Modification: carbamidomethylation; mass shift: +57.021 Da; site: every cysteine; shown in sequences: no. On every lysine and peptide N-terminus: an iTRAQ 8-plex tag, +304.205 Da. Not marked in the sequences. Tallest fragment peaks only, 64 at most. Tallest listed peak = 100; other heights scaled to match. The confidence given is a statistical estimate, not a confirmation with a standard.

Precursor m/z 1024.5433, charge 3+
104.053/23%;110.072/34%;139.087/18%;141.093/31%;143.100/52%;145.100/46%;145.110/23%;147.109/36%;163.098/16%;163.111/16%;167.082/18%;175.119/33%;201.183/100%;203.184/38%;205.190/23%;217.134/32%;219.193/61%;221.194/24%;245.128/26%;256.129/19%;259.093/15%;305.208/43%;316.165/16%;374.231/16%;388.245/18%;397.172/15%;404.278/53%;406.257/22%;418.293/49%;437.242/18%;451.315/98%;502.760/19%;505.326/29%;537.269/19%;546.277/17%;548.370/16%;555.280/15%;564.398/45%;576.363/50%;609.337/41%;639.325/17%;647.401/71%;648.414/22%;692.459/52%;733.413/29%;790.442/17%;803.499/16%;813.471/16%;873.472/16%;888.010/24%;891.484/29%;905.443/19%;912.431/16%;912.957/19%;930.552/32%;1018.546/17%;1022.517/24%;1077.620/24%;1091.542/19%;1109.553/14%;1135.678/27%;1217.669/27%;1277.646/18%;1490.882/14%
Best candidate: VSNGAGTMSVSLVADENPFAQGALK
Confidence: fairly high
Molecular formula: C119[13C]14H219N35[15N]2O43S
Cleavages seen: 10 of 24
Protein match: Gelsolin (GSN, P06396)
Protein's organism: Homo sapiens
Precursor neutral mass: 3070.608 Da
Annotated peaks: 104.053 (imm(M)), 316.165 (int. PFA), 404.278 (b_1), 451.315 (y_1), 564.398 (y_2), 692.459 (y_4), 733.413 (b_5), 790.442 (b_6), 803.499 (y_5-NH3), 873.472 (b_7-H2O), 891.484 (b_7), 1018.546 (parent-H2O(3+)), 1022.517 (b_8), 1091.542 (b_9-H2O), 1109.553 (b_9), 1135.678 (y_8), 1277.646 (b_11-H2O)

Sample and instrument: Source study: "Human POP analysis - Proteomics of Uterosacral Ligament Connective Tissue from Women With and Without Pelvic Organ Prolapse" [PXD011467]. This sample is of Homo sapiens origin. The sample: material: uterosacral ligament connective tissue. Proteolytic enzyme: trypsin. The peptides were measured on Q Exactive.